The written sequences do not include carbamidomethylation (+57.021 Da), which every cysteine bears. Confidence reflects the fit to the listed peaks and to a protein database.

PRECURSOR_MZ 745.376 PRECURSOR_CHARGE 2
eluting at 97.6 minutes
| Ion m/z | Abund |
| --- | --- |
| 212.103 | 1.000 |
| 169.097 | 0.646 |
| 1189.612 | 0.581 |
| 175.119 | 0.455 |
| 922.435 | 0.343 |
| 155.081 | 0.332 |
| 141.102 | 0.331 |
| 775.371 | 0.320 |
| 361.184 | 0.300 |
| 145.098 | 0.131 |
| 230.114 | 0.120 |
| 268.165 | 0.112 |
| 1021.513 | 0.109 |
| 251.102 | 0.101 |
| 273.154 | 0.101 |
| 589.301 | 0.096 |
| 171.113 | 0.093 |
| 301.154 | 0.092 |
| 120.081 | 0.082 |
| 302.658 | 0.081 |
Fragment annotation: {"imm(F)": 120.08, "internal AP-CO": 141.10, "a2": 145.10, "b2-H2O": 155.08, "internal AP": 169.10, "internal AV": 171.11, "y1": 175.12, "b3-H2O": 212.10, "b3": 230.11, "internal PAV": 268.17, "a4": 273.15, "b4": 301.15, "y3": 361.18, "y5": 589.30, "y6": 775.37, "y7": 922.44, "y8": 1021.51, "y10": 1189.61}
Candidates:
1) ATGAPAVFWLDADR [99%]
Modifications: none
Molecular formula: C68H100N18O20
Calculated monoisotopic mass: 1488.7361 Da
Share of listed intensity explained: 97%
Cleavages seen: 8 of 13
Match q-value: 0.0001
Neutral mass: 1488.737 Da

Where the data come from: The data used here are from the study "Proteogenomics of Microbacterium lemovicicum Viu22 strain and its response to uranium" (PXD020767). Organism(s): Microbacterium sp. LEw-1055. Proteins separated by SDS-PAGE, bands sliced and digested with trypsin; peptides analysed by nanoLC-MS/MS on a Q Exactive HF with a 180-min gradient. Recorded for this sample: strain: Viu22. Digestion enzyme: trypsin. Acquired on Q Exactive HF.